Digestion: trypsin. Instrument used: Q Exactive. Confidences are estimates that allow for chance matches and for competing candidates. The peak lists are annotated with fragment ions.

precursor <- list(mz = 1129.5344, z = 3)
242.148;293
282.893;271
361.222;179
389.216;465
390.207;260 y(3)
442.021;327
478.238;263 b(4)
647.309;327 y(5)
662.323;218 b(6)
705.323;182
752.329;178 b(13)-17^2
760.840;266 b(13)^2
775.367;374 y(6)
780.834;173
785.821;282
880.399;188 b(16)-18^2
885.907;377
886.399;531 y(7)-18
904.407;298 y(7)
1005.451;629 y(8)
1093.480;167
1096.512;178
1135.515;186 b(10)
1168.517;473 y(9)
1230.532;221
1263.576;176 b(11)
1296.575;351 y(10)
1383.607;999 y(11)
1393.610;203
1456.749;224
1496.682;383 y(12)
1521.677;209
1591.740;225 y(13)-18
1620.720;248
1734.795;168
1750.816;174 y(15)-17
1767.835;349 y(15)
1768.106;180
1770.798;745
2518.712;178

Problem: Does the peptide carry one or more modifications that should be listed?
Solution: No, none to report.

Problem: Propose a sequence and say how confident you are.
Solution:
  SSFRPSPFNDQEQVGTLLSQYTEQQESQR - 0.99